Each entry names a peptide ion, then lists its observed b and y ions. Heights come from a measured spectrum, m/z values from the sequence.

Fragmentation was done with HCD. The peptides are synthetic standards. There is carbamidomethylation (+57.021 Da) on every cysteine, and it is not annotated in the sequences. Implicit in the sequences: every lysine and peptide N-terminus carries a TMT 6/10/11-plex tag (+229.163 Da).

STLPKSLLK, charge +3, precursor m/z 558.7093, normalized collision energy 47
1143.786 , 6 <y6>
985.645 , 8 <b5>
689.476 , 31 <y4>
679.463 , 2 <y8²⁺>
649.926 , 2 <b8²⁺>
628.939 , 4 <y7²⁺>
602.444 , 14 <y3>
593.384 , 7 <b7²⁺>
572.397 , 28 <y6²⁺>
536.842 , 16 <b6²⁺>
531.334 , 60 <b3>
523.871 , 3 <y5²⁺>
493.326 , 11 <b5²⁺>
489.360 , 36 <y2>
418.250 , 100 <b2>
376.276 , 66 <y1>
317.202 , 57 <b1>

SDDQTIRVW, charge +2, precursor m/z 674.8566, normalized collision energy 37
1032.511 , 11 <y8>
917.484 , 39 <y7>
889.446 , 19 <b6>
802.457 , 82 <y6>
776.362 , 70 <b5>
674.398 , 18 <y5>
573.351 , 11 <y4>
572.812 , 11 <b8²⁺>
547.256 , 100 <b3>
523.277 , 78 <b7²⁺>
460.267 , 10 <y3>
432.229 , 39 <b2>
317.202 , 9 <b1>
304.166 , 10 <y2>
205.097 , 18 <y1>

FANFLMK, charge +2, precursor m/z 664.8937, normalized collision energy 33
952.549 , 65 <y6>
881.512 , 54 <y5>
822.471 , 62 <b5>
767.469 , 38 <y4>
709.387 , 62 <b4>
620.400 , 73 <y3>
562.319 , 65 <b3>
507.316 , 81 <y2>
448.276 , 62 <b2>
377.239 , 100 <b1>
376.276 , 100 <y1>

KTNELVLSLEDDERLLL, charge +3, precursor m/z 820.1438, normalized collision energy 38
1414.779 , 6 <y12>
1315.710 , 18 <y11>
1202.626 , 28 <y10>
1143.714 , 5 <b6>
1115.594 , 9 <y9>
1044.645 , 7 <b5>
1002.510 , 14 <y8>
931.561 , 5 <b4>
908.509 , 10 <b12²⁺>
873.468 , 8 <y7>
850.995 , 4 <b11²⁺>
793.482 , 5 <b10²⁺>
758.441 , 12 <y6>
728.961 , 2 <b9²⁺>
672.419 , 18 <b8²⁺>
643.414 , 40 <y5>
628.903 , 35 <b7²⁺>
587.428 , 5 <b1>
572.361 , 84 <b6²⁺>
522.826 , 100 <b5²⁺>
514.371 , 7 <y4>
466.284 , 79 <b4²⁺>
401.763 , 8 <b3²⁺>
344.742 , 3 <b2²⁺>
294.218 , 3 <b1²⁺>
245.186 , 3 <y2>
132.102 , 1 <y1>

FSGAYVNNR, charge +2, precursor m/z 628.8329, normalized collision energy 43
968.504 , 2 <b7>
880.427 , 14 <y8>
854.461 , 6 <b6>
793.395 , 7 <y7>
755.393 , 40 <b5>
736.374 , 2 <y6>
665.337 , 4 <y5>
592.329 , 80 <b4>
502.273 , 6 <y4>
464.271 , 11 <b2>
403.205 , 9 <y3>
377.239 , 22 <b1>
289.162 , 13 <y2>
175.119 , 100 <y1>

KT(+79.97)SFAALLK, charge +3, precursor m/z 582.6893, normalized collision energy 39
978.619 , 45 <y7>
891.586 , 17 <y6>
744.518 , 46 <y5>
673.481 , 64 <y4>
629.354 , 11 <b7²⁺>
602.444 , 62 <y3>
587.428 , 11 <b1>
572.812 , 27 <b6²⁺>
537.293 , 31 <b5²⁺>
501.775 , 19 <b4²⁺>
489.360 , 100 <y2>
428.241 , 10 <b3²⁺>
384.725 , 37 <b2²⁺>
376.276 , 99 <y1>
294.218 , 27 <b1²⁺>

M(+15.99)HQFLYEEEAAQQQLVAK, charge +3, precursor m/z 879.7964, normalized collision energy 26
1523.704 , 2 <b10>
1452.667 , 5 <b9>
1194.582 , 5 <b7>
1185.715 , 2 <y9>
1131.557 , 2 <b17²⁺>
1114.678 , 10 <y8>
1096.038 , 7 <b16²⁺>
1065.539 , 5 <b6>
1046.504 , 20 <b15²⁺>
1043.641 , 15 <y7>
989.962 , 32 <b14²⁺>
925.933 , 27 <b13²⁺>
915.582 , 29 <y6>
902.476 , 12 <b5>
868.457 , 2 <y13²⁺>
861.903 , 27 <b12²⁺>
797.874 , 34 <b11²⁺>
789.392 , 5 <b4>
787.524 , 41 <y5>
762.356 , 71 <b10²⁺>
726.837 , 59 <b9²⁺>
662.316 , 22 <b8²⁺>
659.465 , 49 <y4>
642.323 , 5 <b3>
597.794 , 17 <b7²⁺>
546.381 , 78 <y3>
533.273 , 5 <b6²⁺>
522.324 , 5 <y7²⁺>
514.265 , 2 <b2>
458.295 , 2 <y6²⁺>
451.741 , 7 <b5²⁺>
447.313 , 100 <y2>
395.199 , 5 <b4²⁺>
376.276 , 39 <y1>

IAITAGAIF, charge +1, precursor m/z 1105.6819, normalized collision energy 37
940.603 , 4 <b8>
827.519 , 26 <b7>
756.482 , 50 <b6>
699.460 , 19 <b5>
628.423 , 40 <b4>
527.375 , 54 <b3>
414.291 , 100 <b2>
343.254 , 50 <b1>

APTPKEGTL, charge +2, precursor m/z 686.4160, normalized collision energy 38
1071.625 , 66 <y8>
974.572 , 6 <y7>
873.524 , 57 <y6>
776.472 , 3 <y5>
620.869 , 13 <b8²⁺>
570.345 , 8 <b7²⁺>
541.834 , 22 <b6²⁺>
536.316 , 9 <y8²⁺>
499.308 , 18 <b3>
487.790 , 1 <y7²⁺>
477.313 , 7 <b5²⁺>
437.266 , 9 <y6²⁺>
398.260 , 4 <b2>
301.207 , 100 <b1>

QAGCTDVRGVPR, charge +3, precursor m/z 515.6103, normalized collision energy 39
862.393 , 18 <b6>
747.366 , 1 <b5>
685.856 , 1 <b11²⁺>
683.431 , 1 <y6>
646.318 , 3 <b4>
637.330 , 3 <b10²⁺>
594.301 , 3 <y11²⁺>
587.795 , 2 <b9²⁺>
559.285 , 2 <b8²⁺>
558.783 , 1 <y10²⁺>
486.287 , 5 <b3>
429.266 , 6 <b2>
428.262 , 10 <y4>
358.229 , 7 <b1>
342.219 , 100 <y6²⁺>
292.685 , 1 <y5²⁺>
272.172 , 4 <y2>
175.119 , 4 <y1>

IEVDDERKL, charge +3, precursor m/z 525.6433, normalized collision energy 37
930.462 , 1 <b6>
801.419 , 36 <b5>
686.392 , 14 <b4>
616.838 , 3 <y8²⁺>
571.365 , 5 <b3>
552.317 , 3 <y7²⁺>
543.785 , 1 <b7²⁺>
489.360 , 10 <y2>
472.297 , 11 <b2>
445.269 , 18 <y5²⁺>
387.755 , 100 <y4²⁺>
343.254 , 5 <b1>
323.234 , 10 <y3²⁺>
132.102 , 1 <y1>

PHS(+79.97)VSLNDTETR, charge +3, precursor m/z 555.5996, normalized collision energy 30
1034.511 , 3 <y9>
935.443 , 38 <y8>
848.411 , 26 <y7>
735.327 , 100 <y6>
621.284 , 43 <y5>
580.271 , 12 <b8²⁺>
522.758 , 13 <b7²⁺>
506.257 , 41 <y4>
464.282 , 18 <b2>
424.709 , 7 <y7²⁺>
409.194 , 25 <b5²⁺>
405.209 , 12 <y3>
368.167 , 4 <y6²⁺>
365.678 , 12 <b4²⁺>
316.144 , 27 <b3²⁺>
276.167 , 30 <y2>
232.645 , 12 <b2²⁺>
175.119 , 26 <y1>

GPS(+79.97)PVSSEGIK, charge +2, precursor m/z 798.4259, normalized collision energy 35
1045.609 , 76 <y8>
948.556 , 5 <y7>
849.488 , 48 <y6>
762.456 , 28 <y5>
747.364 , 6 <b5>
675.424 , 17 <y4>
551.243 , 11 <b3>
546.381 , 56 <y3>
489.360 , 13 <y2>
384.244 , 12 <b2>
376.276 , 100 <y1>
287.192 , 70 <b1>

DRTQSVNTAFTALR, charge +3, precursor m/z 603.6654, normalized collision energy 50
1202.633 , 3 <b9>
1131.596 , 4 <b8>
1079.584 , 4 <y10>
1030.548 , 9 <b7>
992.552 , 2 <y9>
916.505 , 4 <b6>
893.484 , 8 <y8>
817.437 , 6 <b5>
779.441 , 7 <y7>
730.405 , 5 <b4>
678.393 , 12 <y6>
607.356 , 18 <y5>
602.346 , 27 <b3>
601.820 , 10 <b9²⁺>
566.301 , 26 <b8²⁺>
540.296 , 1 <y10²⁺>
515.778 , 62 <b7²⁺>
460.288 , 18 <y4>
458.756 , 14 <b6²⁺>
409.222 , 18 <b5²⁺>
365.706 , 6 <b4²⁺>
359.240 , 13 <y3>
345.197 , 31 <b1>
301.677 , 5 <b3²⁺>
288.203 , 8 <y2>
251.153 , 13 <b2²⁺>
175.119 , 100 <y1>